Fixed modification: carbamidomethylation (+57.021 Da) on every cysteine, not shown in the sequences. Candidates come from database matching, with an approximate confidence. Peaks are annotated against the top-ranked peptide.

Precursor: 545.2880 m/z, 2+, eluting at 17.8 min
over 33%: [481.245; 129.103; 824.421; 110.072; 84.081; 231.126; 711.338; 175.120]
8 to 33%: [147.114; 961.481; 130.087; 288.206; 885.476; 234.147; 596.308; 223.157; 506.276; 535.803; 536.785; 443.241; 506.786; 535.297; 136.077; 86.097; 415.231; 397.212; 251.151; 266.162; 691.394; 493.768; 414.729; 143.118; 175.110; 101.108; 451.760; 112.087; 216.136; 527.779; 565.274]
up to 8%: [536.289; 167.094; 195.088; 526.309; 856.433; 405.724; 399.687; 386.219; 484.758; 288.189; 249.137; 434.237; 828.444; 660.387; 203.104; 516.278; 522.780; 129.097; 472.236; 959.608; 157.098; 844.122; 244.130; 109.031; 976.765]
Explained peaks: y1 = 147.114, y2 = 234.147, y3 = 397.212, y5 = 596.308, y6 = 711.338, y7 = 824.421, y8 = 961.481, y8^2 = 481.245, b2 = 266.162, b7 = 856.433, b8^2 = 472.236, y1-H2O = 129.103, y1-NH3 = 130.087, y2-H2O = 216.136, b2-NH3 = 249.137, a1 = 101.108, a7 = 828.444, precursor-H2O^2 = 536.289, precursor-NH3^2 = 536.785, HI-CO internal = 223.157, HI internal = 251.151, imm. K-NH3 = 84.081, imm. L/I = 86.097, imm. H = 110.072, imm. Y = 136.077
Candidates, best first:
  KHIDAQYSK | secure
Calculated mass: 1088.5615 Da
Error: -0.0 ppm
Intensity explained: 61%
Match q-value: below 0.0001
Source protein: Probable dual-specificity RNA methyltransferase RlmN (rlmN, A0A2G8I5A5)

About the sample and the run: Sample: Prevotella intermedia ATCC 25611 = DSM 20706. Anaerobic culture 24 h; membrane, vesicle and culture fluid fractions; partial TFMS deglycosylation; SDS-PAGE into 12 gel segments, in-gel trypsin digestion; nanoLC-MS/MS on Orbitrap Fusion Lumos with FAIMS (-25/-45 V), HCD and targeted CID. Sample details: strain: ATCC 25611; medium: brain-heart infusion and tryptic soy broth with hemin, vitamin K and cysteine; time: 24 h growth. The protease used was trypsin. Acquisition instrument: Orbitrap Fusion Lumos.